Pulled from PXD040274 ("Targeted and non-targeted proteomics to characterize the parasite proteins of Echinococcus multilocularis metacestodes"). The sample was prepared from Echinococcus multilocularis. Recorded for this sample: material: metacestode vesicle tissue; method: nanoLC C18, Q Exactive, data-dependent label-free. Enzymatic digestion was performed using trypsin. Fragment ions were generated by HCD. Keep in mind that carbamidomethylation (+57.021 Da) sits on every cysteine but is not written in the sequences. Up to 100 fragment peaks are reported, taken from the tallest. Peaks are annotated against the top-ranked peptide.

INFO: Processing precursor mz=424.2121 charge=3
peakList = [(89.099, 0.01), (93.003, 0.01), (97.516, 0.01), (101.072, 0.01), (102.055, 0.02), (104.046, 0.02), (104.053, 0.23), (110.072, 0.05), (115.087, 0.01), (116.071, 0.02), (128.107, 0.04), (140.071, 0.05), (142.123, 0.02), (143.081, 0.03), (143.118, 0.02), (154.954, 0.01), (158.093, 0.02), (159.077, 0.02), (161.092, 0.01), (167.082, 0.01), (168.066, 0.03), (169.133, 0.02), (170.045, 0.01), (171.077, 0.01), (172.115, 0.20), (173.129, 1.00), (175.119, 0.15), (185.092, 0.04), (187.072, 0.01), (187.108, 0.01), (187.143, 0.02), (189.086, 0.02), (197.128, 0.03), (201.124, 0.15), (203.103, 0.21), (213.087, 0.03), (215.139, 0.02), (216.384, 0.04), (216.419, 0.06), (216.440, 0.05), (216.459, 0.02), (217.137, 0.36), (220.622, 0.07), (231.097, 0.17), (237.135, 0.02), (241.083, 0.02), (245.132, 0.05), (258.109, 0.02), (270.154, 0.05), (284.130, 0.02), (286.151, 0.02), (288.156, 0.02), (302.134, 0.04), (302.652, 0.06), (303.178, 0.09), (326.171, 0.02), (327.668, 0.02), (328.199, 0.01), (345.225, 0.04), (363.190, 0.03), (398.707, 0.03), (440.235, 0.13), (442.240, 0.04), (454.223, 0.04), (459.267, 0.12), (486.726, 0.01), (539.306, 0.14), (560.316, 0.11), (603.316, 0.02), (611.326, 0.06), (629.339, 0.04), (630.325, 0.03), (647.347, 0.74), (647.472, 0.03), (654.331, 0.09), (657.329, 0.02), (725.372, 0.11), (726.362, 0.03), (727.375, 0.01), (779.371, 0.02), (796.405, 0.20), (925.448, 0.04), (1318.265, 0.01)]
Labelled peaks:
217.137 a_2
104.053 immonium M
796.405 y_7
175.119 y_1
539.306 y_4
440.235 y_3
725.372 y_6
303.178 y_2
654.331 y_5
220.622 y_3^2+
245.132 b_2
110.072 immonium H
270.154 y_4^2+
454.223 y_8-H2O^2+
302.134 int(TEA)
925.448 y_8
398.707 y_7^2+
363.190 y_6^2+
286.151 y_2-NH3
258.109 int(AAD)
158.093 y_1-NH3
102.055 immonium E
779.371 y_7-NH3
327.668 y_5^2+
101.072 immonium Q
Match: MLTEAADVHQR
ID confidence: confident
Modified residues: none; Chemical formula: C52H87N17O18S; Calculated mass: 1269.6136 Da; Precursor error: +0.7 ppm; Matched intensity: 34%; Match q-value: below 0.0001; Neutral mass: 1269.614 Da; Order not shown by the fragments: M1-L2
Probable second peptide in the scan: SLSTNGLR/2 at m/z 424.24, with b_2 201.124, b_3 288.156, y_3 345.225, y_4 459.267, y_5 560.316, y_6 647.347